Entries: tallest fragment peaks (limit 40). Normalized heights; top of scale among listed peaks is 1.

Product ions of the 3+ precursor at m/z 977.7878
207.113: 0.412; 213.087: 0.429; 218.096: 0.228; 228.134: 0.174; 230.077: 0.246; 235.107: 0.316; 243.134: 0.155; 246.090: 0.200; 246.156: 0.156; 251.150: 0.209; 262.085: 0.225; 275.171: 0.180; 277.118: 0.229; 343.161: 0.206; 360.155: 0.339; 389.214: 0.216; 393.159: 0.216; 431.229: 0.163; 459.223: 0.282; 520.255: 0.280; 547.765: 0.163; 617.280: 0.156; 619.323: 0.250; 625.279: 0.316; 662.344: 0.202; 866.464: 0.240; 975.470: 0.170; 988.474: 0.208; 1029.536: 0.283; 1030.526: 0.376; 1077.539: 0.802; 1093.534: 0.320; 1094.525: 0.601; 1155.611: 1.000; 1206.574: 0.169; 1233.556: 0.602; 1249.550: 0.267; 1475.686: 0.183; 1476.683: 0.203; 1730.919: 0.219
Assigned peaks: y3 +GAK 275.171, y4 +N 389.214, y10 1093.534, b2 +NM 246.090, b3 +F 393.159, b5 +IR 662.344, b8 +PTD 975.470, b10 +EE 1233.556, b10++ 617.280, b12 +LE 1475.686, y10-CH4SO 1029.536, a2 218.096, int PDF 360.155, int PDFV 459.223, b12 isotope 1476.683
Possible peptides: {"NMFIRPTDEELESFEPDFVVM(+15.99)NGAK": "50%", "NM(+15.99)FIRPTDEELESFEPDFVVMNGAK": "25%", "NMFIRPTDEELESFEP(+15.99)DFVVMNGAK": "15%"}
The site of the modification is ambiguous.
Protein: Phosphoenolpyruvate carboxykinase (ATP) (pckA, B6EGP7)
Taxon: Aliivibrio salmonicida
Precursor neutral mass: 2930.342 Da

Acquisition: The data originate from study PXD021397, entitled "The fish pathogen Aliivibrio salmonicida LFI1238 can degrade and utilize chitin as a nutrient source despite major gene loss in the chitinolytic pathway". The origin of the sample is Aliivibrio salmonicida LFI1238. Sample conditions: strain: LFI1238; medium: minimal medium with 1% beta-chitin as sole carbon source; time: mid-exponential phase. The protease used was trypsin. Instrument: Q Exactive, HCD.